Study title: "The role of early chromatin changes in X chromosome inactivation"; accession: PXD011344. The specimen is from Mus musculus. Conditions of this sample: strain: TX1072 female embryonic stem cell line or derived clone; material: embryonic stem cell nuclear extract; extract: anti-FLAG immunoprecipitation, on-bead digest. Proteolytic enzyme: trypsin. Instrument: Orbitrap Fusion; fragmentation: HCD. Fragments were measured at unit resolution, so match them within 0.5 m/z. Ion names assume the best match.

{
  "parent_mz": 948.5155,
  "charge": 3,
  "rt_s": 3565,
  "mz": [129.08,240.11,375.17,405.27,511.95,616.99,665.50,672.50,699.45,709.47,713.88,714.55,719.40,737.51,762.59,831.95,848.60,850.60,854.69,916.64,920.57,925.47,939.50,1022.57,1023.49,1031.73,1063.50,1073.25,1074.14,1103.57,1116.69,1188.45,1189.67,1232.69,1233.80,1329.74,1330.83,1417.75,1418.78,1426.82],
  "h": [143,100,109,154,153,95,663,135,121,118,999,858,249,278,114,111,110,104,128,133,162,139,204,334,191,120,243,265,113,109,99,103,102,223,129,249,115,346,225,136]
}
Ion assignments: {"375.17": "y3", "737.51": "y7", "925.47": "y9", "1022.57": "y10", "511.95": "y10(2+)", "1232.69": "y12", "616.99": "y12(2+)", "1329.74": "y13", "1426.82": "y14", "713.88": "y14(2+)", "1073.25": "y22(2+)", "699.45": "b7", "1417.75": "b15", "709.47": "b15(2+)", "719.40": "y7-18", "665.50": "y13(2+) or b14-17(2+)", "1023.49": "y10 isotope", "1233.80": "y12 isotope", "1330.83": "y13 isotope", "1418.78": "b15 isotope"}
Peptide: TKPSN(+0.98)GLPPSPTPAAPPPLPSTPAPPVTR (80%)
Observed mass: 2842.525 Da